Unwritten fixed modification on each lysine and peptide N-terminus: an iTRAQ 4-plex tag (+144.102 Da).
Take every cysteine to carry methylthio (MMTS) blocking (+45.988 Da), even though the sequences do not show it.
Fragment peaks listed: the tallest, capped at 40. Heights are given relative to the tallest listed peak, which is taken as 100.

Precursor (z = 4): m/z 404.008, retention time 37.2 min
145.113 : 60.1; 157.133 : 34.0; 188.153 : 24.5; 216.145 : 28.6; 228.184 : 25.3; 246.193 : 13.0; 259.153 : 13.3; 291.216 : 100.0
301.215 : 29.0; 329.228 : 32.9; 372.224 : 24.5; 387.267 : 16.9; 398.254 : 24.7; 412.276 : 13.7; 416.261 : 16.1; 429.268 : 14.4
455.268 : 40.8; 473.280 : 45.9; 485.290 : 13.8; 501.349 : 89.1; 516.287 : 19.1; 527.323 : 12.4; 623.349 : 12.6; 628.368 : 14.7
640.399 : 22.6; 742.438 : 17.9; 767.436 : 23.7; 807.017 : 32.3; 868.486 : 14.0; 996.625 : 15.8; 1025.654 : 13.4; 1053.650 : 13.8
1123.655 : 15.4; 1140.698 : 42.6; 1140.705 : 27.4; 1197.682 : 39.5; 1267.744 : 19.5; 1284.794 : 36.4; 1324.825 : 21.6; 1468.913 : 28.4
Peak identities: 291.216 is y1 +K; 501.349 is y3 +PL; 1284.794 is y9; 216.145 is b1 +A; 329.228 is b2 +I; 416.261 is b3 +S; 473.280 is b4 +G; 387.267 is y2-NH3; 398.254 is b3-H2O; 455.268 is b4-H2O; 188.153 is a1; 640.399 is int. PNKR
Best hit: AISGPNKRPLK
Certainty: secure, 99%
Mods: only the fixed ones
Chemical formula: C64[13C]9H129N20[15N]3O17
Theoretical neutral mass: 1612.0150 Da
Cleavages seen: 6 of 10
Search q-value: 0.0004
Protein: DNA-directed RNA polymerase subunit beta' (rpoC, A0A179B8W5)
Protein's organism: Acidithiobacillus ferrooxidans
Measured neutral mass: 1612.003 Da

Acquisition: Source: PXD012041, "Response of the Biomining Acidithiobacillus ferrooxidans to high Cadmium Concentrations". organism=Acidithiobacillus ferrooxidans ATCC 53993. Experimental condition: strain: ATCC 53993; material: cells; itraq mix: control (114), adapted to 100 mM CdSO4 (115), 60 min shock in 75 mM CdSO4 (116). The sample was digested using trypsin. These spectra were measured on TripleTOF 5600.